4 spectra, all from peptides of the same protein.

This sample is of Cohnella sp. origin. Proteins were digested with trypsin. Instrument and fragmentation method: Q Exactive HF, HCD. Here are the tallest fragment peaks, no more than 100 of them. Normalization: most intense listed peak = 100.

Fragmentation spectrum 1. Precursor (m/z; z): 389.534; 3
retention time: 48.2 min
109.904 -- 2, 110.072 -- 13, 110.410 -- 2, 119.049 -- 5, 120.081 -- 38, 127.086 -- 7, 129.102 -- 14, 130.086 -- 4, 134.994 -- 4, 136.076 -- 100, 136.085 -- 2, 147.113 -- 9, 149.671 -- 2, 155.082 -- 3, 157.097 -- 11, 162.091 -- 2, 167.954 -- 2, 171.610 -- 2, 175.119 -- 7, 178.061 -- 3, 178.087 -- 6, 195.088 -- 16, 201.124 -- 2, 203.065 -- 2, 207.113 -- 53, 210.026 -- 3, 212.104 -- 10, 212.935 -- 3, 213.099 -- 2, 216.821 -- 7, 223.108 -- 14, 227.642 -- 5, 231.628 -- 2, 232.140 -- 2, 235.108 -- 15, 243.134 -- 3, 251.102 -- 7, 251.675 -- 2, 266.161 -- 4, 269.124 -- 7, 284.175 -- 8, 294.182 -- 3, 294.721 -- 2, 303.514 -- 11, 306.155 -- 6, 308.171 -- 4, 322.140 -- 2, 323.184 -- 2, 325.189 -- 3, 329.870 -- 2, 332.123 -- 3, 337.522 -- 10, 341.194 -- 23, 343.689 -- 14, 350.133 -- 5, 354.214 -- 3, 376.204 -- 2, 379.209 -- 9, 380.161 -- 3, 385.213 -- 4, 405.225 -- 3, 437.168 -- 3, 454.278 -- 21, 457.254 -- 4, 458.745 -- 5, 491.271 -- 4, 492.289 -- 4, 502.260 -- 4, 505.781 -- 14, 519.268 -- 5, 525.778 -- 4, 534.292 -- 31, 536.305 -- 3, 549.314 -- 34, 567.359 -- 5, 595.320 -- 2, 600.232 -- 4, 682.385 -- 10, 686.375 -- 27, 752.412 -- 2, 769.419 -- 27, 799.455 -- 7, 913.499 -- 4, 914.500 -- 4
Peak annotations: 147.11 [y(1) +K]; 284.18 [y(2) +H]; 341.19 [y(3) +G]; 454.28 [y(4) +I]; 227.64 [y(4)++]; 567.36 [y(5) +I]; 682.39 [y(6) +D]; 769.42 [y(7) +S]; 385.21 [y(7)++]; 458.75 [y(8)++ +F]; 502.26 [y(9)++ +S]; 251.10 [b(2) +YS]; 600.23 [b(5) +FSD]; 129.10 [y(1)-H2O]; 130.09 [y(1)-NH3]; 266.16 [y(2)-H2O]; 323.18 [y(3)-H2O]; 376.20 [y(7)-H2O++]; 380.16 [b(3)-H2O]; 223.11 [a(2)]; 195.09 [int(GH)]; 203.07 [int(SD)]; 207.11 [int(SF-CO)]; 235.11 [int(SF)]; 308.17 [int(IGH)]; 322.14 [int(SFS)]; 332.12 [int(FSD-H2O)]; 350.13 [int(FSD)]; 437.17 [int(SFSD)]; 110.07 [imm H]; 120.08 [imm F]; 136.08 [imm Y]
Matches: {"YSFSDIIGHK": 0.99}

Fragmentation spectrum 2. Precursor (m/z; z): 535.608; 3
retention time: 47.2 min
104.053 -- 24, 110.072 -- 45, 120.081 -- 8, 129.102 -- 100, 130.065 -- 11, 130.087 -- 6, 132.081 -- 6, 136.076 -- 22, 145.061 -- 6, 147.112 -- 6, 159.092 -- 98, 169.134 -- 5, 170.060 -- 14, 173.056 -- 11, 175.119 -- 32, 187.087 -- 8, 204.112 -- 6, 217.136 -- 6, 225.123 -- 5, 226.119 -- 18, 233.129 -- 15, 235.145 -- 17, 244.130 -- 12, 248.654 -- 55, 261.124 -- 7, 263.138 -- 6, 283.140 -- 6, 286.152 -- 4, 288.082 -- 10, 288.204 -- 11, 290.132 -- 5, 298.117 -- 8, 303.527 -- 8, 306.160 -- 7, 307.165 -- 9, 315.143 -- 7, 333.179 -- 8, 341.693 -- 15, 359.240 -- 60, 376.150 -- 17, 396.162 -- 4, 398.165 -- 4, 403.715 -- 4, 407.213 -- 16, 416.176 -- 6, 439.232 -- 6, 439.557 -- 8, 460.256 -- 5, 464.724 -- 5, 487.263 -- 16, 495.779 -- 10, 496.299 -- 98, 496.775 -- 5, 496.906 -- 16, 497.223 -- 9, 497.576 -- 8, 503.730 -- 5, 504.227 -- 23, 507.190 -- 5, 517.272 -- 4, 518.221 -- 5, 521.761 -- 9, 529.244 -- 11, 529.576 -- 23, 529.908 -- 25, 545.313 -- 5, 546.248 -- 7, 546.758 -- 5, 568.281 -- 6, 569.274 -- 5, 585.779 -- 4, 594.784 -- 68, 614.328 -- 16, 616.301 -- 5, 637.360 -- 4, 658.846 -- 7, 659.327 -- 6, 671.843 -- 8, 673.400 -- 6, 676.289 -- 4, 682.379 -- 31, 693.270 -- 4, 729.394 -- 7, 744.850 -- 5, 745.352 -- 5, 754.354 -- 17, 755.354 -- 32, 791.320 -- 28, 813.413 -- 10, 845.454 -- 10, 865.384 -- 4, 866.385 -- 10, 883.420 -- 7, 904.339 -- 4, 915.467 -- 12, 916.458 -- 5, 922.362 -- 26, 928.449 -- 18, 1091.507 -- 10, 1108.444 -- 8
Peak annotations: 175.12 [y(1) +R]; 487.26 [y(4) +PSQ]; 244.13 [y(4)++]; 616.30 [y(5) +E]; 729.39 [y(6) +L]; 915.47 [y(7) +W]; 614.33 [y(10)++ +PSK]; 671.84 [y(11)++ +D]; 263.14 [b(2) +VY]; 286.15 [y(2)-NH3]; 744.85 [y(12)-NH3++]; 235.15 [a(2)]; 136.08 [imm Y]; 159.09 [imm W]; 745.35 [y(12)-NH3++ iso1]
Matches: {"VYDPSKWLEPSQR": 0.99}

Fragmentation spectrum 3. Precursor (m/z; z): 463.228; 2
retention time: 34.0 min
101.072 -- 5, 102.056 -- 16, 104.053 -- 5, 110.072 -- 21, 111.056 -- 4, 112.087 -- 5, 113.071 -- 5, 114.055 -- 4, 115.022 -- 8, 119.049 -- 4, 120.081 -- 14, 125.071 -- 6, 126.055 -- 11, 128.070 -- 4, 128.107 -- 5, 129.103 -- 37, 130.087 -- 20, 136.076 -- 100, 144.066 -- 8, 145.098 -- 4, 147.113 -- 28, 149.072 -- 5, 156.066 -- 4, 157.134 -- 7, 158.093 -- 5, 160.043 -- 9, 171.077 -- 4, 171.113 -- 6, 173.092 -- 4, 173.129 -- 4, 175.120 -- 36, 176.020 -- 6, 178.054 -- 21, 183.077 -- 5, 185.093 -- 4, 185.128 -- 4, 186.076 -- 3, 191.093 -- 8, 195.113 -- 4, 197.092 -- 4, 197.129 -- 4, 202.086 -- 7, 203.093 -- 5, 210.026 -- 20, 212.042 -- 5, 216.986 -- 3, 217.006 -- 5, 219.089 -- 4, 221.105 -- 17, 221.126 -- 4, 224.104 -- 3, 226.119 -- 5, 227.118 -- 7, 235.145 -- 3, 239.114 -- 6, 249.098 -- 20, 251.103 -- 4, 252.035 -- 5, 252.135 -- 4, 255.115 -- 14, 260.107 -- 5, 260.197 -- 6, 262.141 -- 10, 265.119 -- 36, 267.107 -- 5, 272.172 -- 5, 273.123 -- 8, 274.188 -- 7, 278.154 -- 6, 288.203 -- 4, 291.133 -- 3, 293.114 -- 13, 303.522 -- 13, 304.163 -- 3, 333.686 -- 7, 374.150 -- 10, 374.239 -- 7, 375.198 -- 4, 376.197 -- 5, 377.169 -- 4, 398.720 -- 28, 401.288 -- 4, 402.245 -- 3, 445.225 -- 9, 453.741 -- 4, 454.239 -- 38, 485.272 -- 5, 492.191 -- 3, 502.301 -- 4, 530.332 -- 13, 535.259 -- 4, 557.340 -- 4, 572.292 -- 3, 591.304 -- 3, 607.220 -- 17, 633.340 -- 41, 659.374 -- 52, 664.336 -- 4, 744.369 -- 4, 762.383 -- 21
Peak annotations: 147.11 [y(1) +K]; 260.20 [y(2) +L]; 374.24 [y(3) +N]; 502.30 [y(4) +Q]; 633.34 [y(5) +M]; 762.38 [y(6) +E]; 293.11 [b(2) +YE]; 129.10 [y(1)-H2O]; 130.09 [y(1)-NH3]; 485.27 [y(4)-NH3]; 744.37 [y(6)-H2O]; 265.12 [a(2)]; 374.15 [int(MQN)]; 101.07 [imm Q]; 102.06 [imm E]; 104.05 [imm M]; 136.08 [imm Y]
Matches: {"YEMQNLK": 0.99}

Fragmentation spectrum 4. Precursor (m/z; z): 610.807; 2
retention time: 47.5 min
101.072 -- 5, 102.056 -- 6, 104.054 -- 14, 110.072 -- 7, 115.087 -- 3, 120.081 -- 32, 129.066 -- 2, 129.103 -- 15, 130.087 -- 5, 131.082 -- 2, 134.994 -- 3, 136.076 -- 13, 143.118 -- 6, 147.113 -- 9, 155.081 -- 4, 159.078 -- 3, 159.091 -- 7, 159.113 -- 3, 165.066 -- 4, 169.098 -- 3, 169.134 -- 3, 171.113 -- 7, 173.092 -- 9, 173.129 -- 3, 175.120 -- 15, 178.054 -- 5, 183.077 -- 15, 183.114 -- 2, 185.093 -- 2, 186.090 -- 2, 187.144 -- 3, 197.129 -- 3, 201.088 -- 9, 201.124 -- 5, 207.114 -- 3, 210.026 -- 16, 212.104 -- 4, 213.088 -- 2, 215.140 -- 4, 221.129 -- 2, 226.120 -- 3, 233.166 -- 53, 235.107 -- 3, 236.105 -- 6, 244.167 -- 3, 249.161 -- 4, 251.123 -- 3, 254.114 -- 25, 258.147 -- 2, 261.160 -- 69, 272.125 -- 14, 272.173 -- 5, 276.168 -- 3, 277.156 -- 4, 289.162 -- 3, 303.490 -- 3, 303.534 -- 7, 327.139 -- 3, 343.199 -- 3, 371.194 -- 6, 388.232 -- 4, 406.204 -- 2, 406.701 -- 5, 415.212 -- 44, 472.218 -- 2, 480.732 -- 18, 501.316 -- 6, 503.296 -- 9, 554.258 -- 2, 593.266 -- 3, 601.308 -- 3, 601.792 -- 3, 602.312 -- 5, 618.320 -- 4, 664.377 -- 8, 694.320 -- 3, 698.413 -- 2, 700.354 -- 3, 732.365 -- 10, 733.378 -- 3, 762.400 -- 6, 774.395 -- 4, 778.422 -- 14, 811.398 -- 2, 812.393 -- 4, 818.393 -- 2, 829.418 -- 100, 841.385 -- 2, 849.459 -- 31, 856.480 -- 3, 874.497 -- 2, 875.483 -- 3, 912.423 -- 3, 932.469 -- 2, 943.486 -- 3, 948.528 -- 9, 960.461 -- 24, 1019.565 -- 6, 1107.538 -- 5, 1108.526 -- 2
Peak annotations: 175.12 [y(1) +R]; 276.17 [y(2) +T]; 503.30 [y(4) +NL]; 618.32 [y(5) +D]; 732.37 [y(6) +N]; 829.42 [y(7) +P]; 415.21 [y(7)++]; 960.46 [y(8) +M]; 480.73 [y(8)++]; 1107.54 [y(9) +F]; 261.16 [b(2) +LF]; 811.40 [y(7)-H2O]; 812.39 [y(7)-NH3]; 406.20 [y(7)-H2O++]; 406.70 [y(7)-NH3++]; 472.22 [y(8)-NH3++]; 233.17 [a(2)]; 187.14 [int(LT-CO)]; 197.13 [int(LT-H2O)]; 212.10 [int(PN)]; 215.14 [int(LT)]; 554.26 [int(PNDNL)]; 104.05 [imm M]; 120.08 [imm F]
Matches: {"LFMPNDNLTR": 0.90}

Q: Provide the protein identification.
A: S-layer homology domain-containing protein (KB449_35480, A0ABT6TTT8, Cohnella hashimotonis).

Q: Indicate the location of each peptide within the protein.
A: YEMQNLK (798-804), VYDPSKWLEPSQR (983-995), YSFSDIIGHK (1055-1064), LFMPNDNLTR (1154-1163).

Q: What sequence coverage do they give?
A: Coverage = 40/1259 residues = 3%.